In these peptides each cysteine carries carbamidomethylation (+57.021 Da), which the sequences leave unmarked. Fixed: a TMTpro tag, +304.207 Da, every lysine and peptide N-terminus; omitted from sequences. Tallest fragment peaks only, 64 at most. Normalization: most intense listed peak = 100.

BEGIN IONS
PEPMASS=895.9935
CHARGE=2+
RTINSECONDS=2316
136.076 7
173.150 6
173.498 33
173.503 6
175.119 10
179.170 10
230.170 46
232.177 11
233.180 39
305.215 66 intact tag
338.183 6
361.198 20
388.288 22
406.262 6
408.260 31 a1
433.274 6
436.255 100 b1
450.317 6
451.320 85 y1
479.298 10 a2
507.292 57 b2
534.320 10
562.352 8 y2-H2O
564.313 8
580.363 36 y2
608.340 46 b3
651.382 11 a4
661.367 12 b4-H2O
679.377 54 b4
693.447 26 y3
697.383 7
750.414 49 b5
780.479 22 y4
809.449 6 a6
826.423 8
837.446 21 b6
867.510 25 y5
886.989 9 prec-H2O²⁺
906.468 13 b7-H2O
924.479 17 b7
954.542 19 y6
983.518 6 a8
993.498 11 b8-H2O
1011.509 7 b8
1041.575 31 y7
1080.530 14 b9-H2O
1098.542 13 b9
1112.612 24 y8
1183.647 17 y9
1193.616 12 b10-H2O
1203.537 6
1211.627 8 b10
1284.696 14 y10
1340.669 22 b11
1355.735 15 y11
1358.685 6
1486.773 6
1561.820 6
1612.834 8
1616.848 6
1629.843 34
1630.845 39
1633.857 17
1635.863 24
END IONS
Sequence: MATAASSSSLEK
Match confidence: secure, 99%
Could also be: none in contention
Elemental formula: C63[13C]14H133N15[15N]4O26S
Theoretical neutral mass: 1789.9741 Da
Precursor mass error: -0.9 ppm
Matched intensity: 69%
Bonds covered: 11 of 11
Precursor neutral mass: 1789.972 Da

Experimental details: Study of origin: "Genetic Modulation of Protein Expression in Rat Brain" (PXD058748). Sample from Rattus norvegicus. Cleaved with trypsin. The mass spectrometer used was Orbitrap Fusion, with HCD as the fragmentation method.